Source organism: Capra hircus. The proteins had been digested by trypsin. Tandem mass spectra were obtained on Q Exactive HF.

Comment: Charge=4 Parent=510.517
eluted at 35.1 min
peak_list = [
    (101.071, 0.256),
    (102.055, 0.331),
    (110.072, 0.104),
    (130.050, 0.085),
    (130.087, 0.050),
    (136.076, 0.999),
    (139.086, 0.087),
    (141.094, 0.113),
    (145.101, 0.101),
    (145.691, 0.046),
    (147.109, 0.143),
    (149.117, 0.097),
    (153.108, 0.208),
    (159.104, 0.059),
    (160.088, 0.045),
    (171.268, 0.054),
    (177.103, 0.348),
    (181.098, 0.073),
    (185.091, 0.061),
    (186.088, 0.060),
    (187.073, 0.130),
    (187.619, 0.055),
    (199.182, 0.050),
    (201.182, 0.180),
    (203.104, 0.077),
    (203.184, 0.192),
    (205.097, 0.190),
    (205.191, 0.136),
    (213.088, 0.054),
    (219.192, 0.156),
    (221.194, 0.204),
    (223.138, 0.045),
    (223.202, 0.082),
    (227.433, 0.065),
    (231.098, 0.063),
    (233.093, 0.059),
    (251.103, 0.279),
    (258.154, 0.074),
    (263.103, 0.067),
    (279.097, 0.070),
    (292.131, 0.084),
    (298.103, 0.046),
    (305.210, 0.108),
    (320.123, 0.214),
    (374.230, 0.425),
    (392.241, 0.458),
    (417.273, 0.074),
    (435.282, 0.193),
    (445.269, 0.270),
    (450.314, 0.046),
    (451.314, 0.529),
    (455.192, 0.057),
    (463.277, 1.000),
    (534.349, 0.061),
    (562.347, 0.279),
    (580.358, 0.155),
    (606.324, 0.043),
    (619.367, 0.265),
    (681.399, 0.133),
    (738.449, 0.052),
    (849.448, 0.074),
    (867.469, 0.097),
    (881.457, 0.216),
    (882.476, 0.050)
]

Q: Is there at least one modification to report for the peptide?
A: Yes. To report: an iTRAQ 8-plex tag on the N-terminus and an iTRAQ 8-plex tag on K13.

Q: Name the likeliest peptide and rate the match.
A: [iTRAQ8plex]-SAVGFDYQGETEK[iTRAQ8plex]
Match confidence: near certain, 99%

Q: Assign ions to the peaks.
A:
m/z 101.071: imm(Q)
m/z 102.055: imm(E)
m/z 136.076: imm(Y)
m/z 177.103: int. GF-CO
m/z 186.088: int. QG
m/z 205.097: int. GF
m/z 279.097: int. DY
m/z 305.210: cleaved tag
m/z 320.123: int. GFD
m/z 392.241: b1
m/z 435.282: a2
m/z 445.269: b2-H2O
m/z 451.314: y1
m/z 463.277: b2
m/z 534.349: a3
m/z 562.347: b3
m/z 580.358: y2
m/z 619.367: b4
m/z 681.399: y3
m/z 849.448: y5-H2O
m/z 867.469: y5
m/z 881.457: b6

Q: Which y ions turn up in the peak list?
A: y1, y2, y3 and y5.